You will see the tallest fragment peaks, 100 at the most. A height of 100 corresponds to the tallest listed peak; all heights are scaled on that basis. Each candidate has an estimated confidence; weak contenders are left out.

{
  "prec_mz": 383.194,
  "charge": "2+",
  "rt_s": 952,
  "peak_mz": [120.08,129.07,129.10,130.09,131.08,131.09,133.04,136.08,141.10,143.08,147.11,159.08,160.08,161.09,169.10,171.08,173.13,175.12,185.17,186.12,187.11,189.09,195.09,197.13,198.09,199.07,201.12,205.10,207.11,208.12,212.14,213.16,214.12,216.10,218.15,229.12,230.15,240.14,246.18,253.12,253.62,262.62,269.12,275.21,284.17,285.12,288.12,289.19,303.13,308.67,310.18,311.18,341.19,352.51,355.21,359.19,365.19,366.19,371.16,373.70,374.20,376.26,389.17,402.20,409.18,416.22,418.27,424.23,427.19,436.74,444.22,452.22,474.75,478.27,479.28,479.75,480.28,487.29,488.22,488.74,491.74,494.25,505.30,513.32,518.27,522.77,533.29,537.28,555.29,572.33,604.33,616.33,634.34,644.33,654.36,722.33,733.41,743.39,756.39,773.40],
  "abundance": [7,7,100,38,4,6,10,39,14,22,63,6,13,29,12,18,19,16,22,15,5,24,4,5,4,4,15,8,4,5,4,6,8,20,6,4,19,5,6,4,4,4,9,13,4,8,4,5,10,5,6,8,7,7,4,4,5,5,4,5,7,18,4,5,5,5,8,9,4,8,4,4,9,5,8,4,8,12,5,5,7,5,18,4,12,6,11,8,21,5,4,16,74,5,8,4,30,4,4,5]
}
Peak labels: y1 147.11, y2 246.18, y4 418.27, y5 533.29, y6 634.34, y1-H2O 129.10, y1-NH3 130.09, y4-NH3++ 201.12, y6-H2O 616.33, y6-H2O++ 308.67, a2 205.10, internal TDTA 389.17
Peptide: MTDTAVK
Posterior probability: 95%
Lower-ranked matches: none found
Modified residues: none
Formula: C31H56N8O12S
Calculated mass: 764.3738 Da
Cleavages seen: 5 of 6
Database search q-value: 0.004
Precursor neutral mass: 764.373 Da
Order not shown by the fragments: T4-A5

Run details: Derived from Dicentrarchus labrax. enzyme=trypsin. The mass spectrometer was Orbitrap Exploris 480.